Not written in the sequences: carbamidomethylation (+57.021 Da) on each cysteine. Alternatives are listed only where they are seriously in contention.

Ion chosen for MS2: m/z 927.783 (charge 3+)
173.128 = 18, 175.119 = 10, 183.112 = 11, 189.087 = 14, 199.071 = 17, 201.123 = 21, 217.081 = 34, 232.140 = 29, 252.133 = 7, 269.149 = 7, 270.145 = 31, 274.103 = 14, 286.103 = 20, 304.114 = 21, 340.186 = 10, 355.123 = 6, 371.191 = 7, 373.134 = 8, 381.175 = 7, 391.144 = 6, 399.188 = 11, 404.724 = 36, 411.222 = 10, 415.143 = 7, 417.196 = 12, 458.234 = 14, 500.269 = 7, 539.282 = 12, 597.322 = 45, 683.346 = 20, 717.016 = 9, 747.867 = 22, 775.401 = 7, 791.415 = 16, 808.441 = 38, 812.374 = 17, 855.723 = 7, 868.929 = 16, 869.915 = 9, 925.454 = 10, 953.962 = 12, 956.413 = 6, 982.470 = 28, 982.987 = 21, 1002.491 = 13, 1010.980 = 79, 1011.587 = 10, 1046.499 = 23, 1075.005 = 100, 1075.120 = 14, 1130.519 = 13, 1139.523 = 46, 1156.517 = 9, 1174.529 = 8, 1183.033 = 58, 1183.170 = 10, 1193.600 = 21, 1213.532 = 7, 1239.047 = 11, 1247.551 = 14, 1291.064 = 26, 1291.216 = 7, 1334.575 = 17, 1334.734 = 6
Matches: {"LSSESEGAGGGLLEEGDKAGEPPRPEGR": "good, 90%"}
Modified residues: none
Explained intensity: 36%
Order taken from the database: L1-S2, S3-E4, S5-L12, L13-E14, G16-D17, K18-E21, P22-R24, P25-E26
Assigned peaks: [(175.119, "y1"), (232.140, "y2"), (458.234, "y4"), (808.441, "y7"), (404.724, "y7²⁺"), (597.322, "y11²⁺"), (683.346, "y13²⁺"), (747.867, "y14²⁺"), (868.929, "y16²⁺"), (201.123, "b2"), (417.196, "b4"), (791.415, "y7-NH3"), (1002.491, "y20-NH3²⁺"), (183.112, "b2-H2O"), (270.145, "b3-H2O"), (399.188, "b4-H2O"), (173.128, "a2"), (274.103, "int. SEG"), (286.103, "int. SSE-H2O"), (304.114, "int. SSE"), (381.175, "int. GEPP"), (391.144, "int. SSES")]

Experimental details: The sample analysed here came from Homo sapiens. Proteolysis: trypsin. Dissociation method: HCD.